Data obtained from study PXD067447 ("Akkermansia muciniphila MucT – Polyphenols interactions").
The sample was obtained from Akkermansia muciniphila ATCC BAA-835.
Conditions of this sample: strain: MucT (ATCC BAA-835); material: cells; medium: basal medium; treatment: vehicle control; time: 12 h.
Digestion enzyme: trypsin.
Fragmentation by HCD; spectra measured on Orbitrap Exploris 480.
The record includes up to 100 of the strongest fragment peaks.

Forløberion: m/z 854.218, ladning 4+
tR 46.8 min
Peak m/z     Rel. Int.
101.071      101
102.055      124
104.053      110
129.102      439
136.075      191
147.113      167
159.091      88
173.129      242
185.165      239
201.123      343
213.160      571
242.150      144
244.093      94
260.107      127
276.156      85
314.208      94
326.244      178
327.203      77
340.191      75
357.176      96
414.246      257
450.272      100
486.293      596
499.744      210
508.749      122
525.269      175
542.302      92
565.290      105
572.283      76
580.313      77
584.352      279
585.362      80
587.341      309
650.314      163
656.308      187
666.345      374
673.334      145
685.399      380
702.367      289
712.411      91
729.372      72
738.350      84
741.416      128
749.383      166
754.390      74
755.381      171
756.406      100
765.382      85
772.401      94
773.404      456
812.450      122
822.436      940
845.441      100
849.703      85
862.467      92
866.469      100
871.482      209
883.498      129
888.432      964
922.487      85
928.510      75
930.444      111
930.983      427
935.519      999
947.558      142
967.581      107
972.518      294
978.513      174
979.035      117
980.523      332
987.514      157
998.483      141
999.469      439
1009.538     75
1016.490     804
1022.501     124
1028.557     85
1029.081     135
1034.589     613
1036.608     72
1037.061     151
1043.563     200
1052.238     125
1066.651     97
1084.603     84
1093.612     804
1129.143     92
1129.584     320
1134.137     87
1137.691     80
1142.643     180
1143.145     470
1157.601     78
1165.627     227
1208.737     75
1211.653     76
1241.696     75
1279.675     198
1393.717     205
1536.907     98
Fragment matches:
147.113 → y1
276.156 → y2
486.293 → y4
587.341 → y5
702.367 → y6
773.404 → y7
888.432 → y8
1016.490 → y9
508.749 → y9++
1129.584 → y10
565.290 → y10++
213.160 → b2
326.244 → b3
967.581 → b9
1066.651 → b10
1137.691 → b11
1208.737 → b12
712.411 → b14++
1536.907 → b15
947.558 → b19++
1029.081 → b20++
1093.612 → b21++
1143.145 → b22++
129.102 → y1-H2O
998.483 → y9-H2O
999.469 → y9-NH3
499.744 → y9-H2O++
987.514 → y18-NH3++
1084.603 → b21-H2O++
1134.137 → b22-H2O++
185.165 → a2
242.150 → internal IQ
244.093 → internal QD
327.203 → internal PTK
357.176 → internal IQD
101.071 → Q immonium
102.055 → E immonium
136.075 → Y immonium
ID: VLIPTKLSDVAANTLKTAGYEVIQDADTPLEK, very strong
Elemental formula: C152H253N37O51 | Calculated mass: 3412.8341 Da | Bonds covered: 20 of 31 | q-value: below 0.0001 | Protein match: D-3-phosphoglycerate dehydrogenase (Amuc_0705, B2UQ07) | Position in protein: 4-35 | Species: Akkermansia muciniphila
Further peaks fit a co-eluting peptide: SLLNNMVIGVSEGFVK [z=2] - b2 201.123, b3 314.208, y4 450.272, y6 666.345, b6 673.334, b7 772.401, y8 822.436, y9 935.519, y10 1034.589, y11 1165.627, y12 1279.675, y13 1393.717